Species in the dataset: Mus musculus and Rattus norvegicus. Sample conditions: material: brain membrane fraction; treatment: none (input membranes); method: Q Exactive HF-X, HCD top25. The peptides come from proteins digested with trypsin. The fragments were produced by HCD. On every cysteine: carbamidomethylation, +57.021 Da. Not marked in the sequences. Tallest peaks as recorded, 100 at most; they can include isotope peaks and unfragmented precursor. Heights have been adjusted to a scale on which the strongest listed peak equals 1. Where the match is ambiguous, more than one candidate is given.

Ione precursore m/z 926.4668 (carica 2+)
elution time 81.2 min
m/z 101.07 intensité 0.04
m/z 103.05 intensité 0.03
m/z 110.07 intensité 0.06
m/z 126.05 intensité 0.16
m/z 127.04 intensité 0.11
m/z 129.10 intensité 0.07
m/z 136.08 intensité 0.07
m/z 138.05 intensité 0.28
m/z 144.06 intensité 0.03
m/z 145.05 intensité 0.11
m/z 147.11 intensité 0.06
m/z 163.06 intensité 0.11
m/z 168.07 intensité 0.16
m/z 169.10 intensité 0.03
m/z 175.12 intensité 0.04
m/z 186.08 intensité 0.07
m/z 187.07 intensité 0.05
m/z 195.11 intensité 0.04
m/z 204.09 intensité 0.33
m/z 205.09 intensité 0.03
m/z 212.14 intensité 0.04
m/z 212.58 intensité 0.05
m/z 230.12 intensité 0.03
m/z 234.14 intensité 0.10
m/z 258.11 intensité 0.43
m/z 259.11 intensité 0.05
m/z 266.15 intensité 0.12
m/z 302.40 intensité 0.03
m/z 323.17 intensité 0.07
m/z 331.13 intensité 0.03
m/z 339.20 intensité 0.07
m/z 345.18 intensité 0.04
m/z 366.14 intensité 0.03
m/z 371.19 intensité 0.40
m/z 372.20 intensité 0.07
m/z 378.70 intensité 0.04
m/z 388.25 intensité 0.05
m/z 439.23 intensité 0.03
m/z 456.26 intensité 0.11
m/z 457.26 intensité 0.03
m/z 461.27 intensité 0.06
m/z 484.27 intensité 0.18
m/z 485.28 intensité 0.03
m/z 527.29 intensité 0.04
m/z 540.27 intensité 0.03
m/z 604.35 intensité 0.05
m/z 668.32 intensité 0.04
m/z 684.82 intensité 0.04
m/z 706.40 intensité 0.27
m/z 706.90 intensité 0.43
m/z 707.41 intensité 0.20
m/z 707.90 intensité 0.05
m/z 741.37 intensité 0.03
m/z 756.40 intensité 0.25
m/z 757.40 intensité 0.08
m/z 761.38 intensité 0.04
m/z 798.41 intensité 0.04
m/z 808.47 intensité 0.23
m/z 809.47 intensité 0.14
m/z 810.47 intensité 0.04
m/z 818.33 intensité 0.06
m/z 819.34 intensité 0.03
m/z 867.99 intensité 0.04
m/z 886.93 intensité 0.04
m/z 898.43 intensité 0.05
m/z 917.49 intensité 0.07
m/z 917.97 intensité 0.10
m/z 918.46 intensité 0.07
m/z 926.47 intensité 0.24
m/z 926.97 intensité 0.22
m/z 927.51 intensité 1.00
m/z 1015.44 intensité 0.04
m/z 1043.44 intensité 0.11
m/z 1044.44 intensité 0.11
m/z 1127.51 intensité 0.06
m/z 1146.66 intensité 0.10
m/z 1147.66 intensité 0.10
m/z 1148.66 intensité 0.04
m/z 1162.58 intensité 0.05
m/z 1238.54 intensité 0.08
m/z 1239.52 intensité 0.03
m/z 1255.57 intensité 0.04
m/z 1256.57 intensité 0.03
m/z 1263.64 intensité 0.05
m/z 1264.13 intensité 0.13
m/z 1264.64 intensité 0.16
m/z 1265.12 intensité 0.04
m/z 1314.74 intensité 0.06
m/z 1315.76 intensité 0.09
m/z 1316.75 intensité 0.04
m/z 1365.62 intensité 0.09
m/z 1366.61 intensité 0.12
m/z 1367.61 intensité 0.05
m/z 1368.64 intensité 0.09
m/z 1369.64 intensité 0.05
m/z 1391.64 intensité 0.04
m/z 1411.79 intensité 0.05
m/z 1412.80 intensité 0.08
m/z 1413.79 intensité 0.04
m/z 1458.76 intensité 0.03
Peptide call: (fo)-SAALLLQNDHNADVQSK (90%)
Modifications: formylation on the N-terminus | Formula: C77H126N24O29 | Calculated monoisotopic mass: 1850.9123 Da | Precursor error: +3.7 ppm | Backbone bonds with an ion: 11 of 16 | Precursor neutral mass: 1850.919 Da | Residues whose order the peaks leave open: S1-A2, N8-D9, N11-D13, V14-Q15
Fragment assignments: 147.11: y1 +K; 234.14: y2 +S; 461.27: y4 +VQ; 761.38: y7 +NAD; 898.43: y8 +H; 1127.51: y10 +ND; 1255.57: y11 +Q; 1368.64: y12 +L; 684.82: y12^2; 741.37: y13^2 +L; 187.07: b2 +(fo)-SA; 258.11: b3 +A; 371.19: b4 +L; 484.27: b5 +L; 1391.64: b13; 129.10: y1-18; 345.18: y3-17; 1238.54: y11-17; 230.12: a3; 926.47: p^2; 101.07: imm Q; 110.07: imm H; 259.11: b3 M+1; 372.20: b4 M+1; 485.28: b5 M+1; 926.97: p^2 M+1; 1256.57: y11 M+1; 1369.64: y12 M+1